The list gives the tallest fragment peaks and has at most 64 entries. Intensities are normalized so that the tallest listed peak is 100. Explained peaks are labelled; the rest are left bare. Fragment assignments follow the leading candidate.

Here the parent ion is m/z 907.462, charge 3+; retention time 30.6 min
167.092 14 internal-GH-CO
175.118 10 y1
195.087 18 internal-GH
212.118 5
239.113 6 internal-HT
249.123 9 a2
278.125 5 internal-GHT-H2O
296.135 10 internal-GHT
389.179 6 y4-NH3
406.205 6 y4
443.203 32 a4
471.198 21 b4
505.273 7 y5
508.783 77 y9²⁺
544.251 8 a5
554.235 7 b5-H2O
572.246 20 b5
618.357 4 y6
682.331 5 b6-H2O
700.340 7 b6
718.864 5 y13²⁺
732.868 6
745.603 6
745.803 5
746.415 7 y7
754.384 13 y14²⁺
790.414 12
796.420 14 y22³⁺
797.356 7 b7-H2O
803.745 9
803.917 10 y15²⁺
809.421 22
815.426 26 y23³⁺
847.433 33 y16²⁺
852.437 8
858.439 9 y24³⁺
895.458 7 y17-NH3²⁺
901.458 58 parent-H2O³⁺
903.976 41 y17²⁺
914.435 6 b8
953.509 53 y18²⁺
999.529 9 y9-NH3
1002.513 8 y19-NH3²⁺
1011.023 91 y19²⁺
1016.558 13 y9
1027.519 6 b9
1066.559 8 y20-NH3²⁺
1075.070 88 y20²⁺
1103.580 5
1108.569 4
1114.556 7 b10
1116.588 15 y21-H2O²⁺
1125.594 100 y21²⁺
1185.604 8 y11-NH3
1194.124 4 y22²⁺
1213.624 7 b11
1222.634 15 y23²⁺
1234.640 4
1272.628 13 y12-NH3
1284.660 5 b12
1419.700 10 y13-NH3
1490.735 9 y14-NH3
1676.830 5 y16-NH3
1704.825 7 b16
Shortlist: {"FEGHTKDVLSVAFSADNRQIVSGSR": "99%"}
Formula: C117H186N36O39 | Calculated monoisotopic mass: 2719.3678 Da | Matched intensity: 92% | Bond coverage: 18 of 24 | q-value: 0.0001 | Protein match: Small ribosomal subunit protein RACK1 (Rack1, O18640) | Neutral mass: 2719.364 Da

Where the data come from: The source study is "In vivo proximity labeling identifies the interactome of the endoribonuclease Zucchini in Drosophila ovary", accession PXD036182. In terms of species, the sample is from Drosophila melanogaster. Sample conditions: material: ovary; genotype: transgenic Zucchini-TurboID; treatment: bait: Zucchini-TurboID; extract: streptavidin-enriched biotinylated peptides. Peptides were generated by digestion with trypsin. Instrument: Orbitrap Eclipse, HCD.